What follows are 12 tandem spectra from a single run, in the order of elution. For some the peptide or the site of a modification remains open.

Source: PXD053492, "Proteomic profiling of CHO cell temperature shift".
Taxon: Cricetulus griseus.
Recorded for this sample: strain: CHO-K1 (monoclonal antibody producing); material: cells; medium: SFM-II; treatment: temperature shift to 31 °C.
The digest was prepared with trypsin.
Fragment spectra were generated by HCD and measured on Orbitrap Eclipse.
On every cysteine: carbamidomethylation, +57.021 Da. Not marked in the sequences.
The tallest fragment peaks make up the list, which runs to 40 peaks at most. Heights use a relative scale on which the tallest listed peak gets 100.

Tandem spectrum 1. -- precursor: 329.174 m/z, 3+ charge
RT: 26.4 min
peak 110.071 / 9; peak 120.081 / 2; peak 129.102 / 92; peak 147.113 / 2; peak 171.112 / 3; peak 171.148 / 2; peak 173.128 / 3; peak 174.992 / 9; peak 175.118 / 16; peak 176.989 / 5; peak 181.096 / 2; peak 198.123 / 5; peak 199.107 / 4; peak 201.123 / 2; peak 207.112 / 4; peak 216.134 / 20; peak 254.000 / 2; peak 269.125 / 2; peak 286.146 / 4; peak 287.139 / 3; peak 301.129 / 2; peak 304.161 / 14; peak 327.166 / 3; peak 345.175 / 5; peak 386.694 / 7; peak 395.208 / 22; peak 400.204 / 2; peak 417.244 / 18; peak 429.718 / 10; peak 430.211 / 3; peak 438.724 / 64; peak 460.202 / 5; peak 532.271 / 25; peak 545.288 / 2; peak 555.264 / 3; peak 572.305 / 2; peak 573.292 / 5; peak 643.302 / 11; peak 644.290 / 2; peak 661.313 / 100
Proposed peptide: KHTSDLER
Chance of being right: 0.75
Other candidates: something else, probability 0.25
Labelled peaks: imm. H 110.071, y1 175.118, y2-H2O 286.146, y2-NH3 287.139, y2 304.161, y3 417.244, y4 532.271

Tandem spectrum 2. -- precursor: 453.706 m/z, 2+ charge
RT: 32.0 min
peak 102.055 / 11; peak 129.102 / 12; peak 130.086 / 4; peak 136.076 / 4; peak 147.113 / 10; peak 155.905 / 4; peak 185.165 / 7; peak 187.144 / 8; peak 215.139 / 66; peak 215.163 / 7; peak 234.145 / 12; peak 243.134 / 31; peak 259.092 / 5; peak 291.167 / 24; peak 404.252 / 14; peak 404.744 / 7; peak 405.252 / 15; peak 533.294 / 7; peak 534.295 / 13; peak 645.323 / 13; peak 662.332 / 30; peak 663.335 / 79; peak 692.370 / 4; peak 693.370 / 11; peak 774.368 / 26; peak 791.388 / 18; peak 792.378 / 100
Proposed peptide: DEEEKEK
Chance of being right: 0.95
Labelled peaks: imm. E 102.055, y1-H2O 129.102, y1-NH3 130.086, y1 147.113, y3 404.252, y4 533.294, y5 662.332, y6 791.388

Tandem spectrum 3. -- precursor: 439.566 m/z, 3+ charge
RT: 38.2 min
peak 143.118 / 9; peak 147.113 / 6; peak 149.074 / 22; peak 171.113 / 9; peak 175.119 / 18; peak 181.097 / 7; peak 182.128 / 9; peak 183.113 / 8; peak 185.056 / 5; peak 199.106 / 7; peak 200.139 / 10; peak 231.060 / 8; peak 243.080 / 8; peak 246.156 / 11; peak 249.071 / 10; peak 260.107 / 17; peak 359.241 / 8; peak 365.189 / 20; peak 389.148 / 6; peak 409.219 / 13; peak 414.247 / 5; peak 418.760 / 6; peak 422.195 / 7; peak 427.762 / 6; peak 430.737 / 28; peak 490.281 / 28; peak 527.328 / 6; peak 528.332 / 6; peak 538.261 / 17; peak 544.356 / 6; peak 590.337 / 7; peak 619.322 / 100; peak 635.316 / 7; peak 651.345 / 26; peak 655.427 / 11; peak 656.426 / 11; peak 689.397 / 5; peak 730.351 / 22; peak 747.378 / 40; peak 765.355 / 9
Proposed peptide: none found
A peptide near this m/z would explain some peaks: MQEMIAR (2+, m/z 439.71): y1 175.119, y2 246.156, b2 260.107, y3 359.241, b3 389.148, y4 490.281, y5 619.322, y6 747.378

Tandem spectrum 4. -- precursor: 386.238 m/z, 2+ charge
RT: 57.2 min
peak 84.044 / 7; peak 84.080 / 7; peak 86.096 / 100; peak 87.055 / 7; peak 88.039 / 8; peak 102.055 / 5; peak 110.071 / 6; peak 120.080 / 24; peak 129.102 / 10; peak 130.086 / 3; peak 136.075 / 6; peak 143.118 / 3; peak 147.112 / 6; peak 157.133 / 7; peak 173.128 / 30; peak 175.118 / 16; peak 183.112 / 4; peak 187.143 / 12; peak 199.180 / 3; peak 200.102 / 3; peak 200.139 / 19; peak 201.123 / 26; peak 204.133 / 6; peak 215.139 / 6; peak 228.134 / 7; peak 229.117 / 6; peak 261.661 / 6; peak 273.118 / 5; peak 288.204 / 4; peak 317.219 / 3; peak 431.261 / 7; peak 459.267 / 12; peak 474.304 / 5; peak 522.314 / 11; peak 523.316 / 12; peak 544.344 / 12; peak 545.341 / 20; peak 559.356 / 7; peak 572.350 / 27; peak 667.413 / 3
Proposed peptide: NLINLGK
Chance of being right: 0.85
Other candidates: something else, probability 0.15
Labelled peaks: imm. K-NH3 84.080, imm. L/I 86.096, a1 87.055, y1-H2O 129.102, y1-NH3 130.086, y1 147.112, a2 200.139, y2 204.133, b2 228.134, y3 317.219, y4 431.261, y5 544.344

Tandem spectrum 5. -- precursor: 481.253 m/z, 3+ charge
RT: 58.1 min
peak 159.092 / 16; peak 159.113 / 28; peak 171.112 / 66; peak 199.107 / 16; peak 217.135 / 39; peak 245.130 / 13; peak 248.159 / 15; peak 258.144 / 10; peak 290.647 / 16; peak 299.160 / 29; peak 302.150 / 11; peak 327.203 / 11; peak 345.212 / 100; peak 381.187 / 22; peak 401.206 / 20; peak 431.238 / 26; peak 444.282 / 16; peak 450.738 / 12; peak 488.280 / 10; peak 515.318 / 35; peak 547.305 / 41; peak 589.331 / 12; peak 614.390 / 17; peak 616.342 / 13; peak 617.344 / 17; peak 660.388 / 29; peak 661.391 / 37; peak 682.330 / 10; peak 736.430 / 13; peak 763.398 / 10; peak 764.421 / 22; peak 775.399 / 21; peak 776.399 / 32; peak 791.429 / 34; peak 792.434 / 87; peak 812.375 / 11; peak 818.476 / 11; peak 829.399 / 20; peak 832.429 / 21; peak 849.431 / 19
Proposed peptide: LETTPTTSPLPER
Chance of being right: 0.55
Other candidates: something else, probability 0.45
Labelled peaks: y8++ 450.738

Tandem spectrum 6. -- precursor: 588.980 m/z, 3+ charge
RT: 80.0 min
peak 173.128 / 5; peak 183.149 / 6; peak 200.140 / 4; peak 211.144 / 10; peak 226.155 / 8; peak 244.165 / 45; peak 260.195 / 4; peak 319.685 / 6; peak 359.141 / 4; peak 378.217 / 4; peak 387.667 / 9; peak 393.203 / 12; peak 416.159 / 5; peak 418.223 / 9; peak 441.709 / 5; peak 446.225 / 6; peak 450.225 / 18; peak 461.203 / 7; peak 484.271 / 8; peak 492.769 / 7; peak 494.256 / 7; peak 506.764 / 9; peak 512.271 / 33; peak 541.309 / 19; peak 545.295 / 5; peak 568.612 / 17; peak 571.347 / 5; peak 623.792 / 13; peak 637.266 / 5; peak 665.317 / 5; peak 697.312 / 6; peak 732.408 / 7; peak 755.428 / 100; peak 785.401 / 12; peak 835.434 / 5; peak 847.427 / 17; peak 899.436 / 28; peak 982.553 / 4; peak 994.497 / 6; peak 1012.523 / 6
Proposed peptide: none found

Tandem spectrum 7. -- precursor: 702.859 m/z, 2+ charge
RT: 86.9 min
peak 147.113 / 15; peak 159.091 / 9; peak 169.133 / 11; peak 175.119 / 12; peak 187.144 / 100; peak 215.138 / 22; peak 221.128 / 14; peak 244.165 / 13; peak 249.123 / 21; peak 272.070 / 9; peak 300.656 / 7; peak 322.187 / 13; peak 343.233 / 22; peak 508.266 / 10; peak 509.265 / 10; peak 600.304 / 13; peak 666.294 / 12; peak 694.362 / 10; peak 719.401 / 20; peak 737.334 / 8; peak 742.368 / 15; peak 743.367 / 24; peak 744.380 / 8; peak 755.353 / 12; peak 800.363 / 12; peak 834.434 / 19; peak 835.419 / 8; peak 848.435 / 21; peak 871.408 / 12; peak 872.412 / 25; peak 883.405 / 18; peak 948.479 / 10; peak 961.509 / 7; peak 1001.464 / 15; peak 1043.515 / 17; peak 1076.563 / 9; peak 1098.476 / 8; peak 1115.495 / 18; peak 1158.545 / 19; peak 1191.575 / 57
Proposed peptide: unidentified

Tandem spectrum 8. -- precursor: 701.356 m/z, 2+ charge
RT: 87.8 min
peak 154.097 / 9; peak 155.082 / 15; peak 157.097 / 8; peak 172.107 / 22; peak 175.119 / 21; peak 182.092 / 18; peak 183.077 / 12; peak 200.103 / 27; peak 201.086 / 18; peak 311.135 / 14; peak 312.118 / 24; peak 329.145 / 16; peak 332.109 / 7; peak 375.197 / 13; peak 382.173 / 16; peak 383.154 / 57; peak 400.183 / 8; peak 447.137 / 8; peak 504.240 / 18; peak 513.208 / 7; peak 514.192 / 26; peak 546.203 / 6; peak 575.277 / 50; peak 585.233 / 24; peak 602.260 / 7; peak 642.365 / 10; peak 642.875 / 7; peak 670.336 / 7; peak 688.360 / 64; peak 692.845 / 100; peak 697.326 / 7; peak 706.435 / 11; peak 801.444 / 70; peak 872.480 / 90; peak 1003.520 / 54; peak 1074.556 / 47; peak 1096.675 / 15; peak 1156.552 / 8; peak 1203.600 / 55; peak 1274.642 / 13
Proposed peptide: none found

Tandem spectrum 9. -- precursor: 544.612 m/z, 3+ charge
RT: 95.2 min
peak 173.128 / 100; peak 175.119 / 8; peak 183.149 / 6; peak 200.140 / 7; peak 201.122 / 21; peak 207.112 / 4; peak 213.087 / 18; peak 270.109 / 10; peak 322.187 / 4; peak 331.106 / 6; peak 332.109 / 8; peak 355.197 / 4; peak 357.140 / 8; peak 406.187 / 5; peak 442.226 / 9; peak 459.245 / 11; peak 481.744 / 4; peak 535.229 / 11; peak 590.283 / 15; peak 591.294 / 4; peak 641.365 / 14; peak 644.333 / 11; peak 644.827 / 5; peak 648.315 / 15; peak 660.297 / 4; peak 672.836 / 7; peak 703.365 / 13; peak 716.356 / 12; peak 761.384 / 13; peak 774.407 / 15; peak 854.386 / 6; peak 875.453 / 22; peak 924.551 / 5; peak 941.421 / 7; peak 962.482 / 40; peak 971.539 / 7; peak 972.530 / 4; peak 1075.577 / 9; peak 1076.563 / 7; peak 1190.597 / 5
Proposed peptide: VAAAESMPLLLECAR picked at isotope +1
Chance of being right: 0.90
Labelled peaks: y1 175.119, y3 406.187, b5 442.226, y4 535.229, y5 648.315, b7 660.297, y6 761.384, y8 971.539

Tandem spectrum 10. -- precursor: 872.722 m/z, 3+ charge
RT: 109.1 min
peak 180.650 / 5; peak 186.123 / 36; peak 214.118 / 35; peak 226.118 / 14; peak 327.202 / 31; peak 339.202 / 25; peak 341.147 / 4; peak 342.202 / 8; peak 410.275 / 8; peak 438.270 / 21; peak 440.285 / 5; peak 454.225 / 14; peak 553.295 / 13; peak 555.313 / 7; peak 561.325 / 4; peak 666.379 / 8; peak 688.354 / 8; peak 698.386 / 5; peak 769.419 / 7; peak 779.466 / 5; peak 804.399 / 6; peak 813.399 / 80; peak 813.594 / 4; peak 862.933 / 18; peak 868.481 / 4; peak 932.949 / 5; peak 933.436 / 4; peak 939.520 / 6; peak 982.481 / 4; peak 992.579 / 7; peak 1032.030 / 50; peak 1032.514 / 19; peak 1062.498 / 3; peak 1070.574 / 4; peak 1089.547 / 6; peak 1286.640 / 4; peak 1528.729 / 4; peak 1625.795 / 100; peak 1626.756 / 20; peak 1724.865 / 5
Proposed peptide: no peptide assigned
A peptide near this m/z would explain some peaks: NVLLDPQLVPGGGASEMAVAHALTEK (3+, m/z 873.12): b2 214.118, b3 327.202, b4 440.285, b5 555.313, y5 561.325, y6 698.386, y7 769.419, y9 939.520, b9 992.579, y12 1286.640, y17 1625.795, y18 1724.865

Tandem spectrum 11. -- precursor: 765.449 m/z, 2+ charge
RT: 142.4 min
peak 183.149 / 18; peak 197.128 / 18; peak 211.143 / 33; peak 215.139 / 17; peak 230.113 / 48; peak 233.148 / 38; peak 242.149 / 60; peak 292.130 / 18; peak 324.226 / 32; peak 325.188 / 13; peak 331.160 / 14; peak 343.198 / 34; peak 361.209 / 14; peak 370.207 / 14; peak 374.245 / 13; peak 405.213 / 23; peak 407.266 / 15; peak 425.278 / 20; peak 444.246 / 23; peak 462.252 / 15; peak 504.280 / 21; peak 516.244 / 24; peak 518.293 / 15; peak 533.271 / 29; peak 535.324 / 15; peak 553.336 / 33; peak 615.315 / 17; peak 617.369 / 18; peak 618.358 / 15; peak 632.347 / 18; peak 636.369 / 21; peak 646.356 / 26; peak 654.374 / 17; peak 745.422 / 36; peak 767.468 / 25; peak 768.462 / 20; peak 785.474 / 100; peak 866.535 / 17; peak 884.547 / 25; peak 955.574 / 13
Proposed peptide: unidentified

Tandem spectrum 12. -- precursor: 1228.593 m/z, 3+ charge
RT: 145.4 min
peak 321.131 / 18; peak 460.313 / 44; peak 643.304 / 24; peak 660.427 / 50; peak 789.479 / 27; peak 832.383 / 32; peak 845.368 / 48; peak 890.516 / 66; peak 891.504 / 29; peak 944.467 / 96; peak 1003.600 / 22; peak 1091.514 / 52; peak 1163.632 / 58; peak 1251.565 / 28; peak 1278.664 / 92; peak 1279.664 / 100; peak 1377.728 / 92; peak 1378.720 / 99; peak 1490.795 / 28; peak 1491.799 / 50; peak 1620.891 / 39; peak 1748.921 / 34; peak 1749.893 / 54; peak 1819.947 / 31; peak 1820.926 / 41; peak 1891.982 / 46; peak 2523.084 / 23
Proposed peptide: unassigned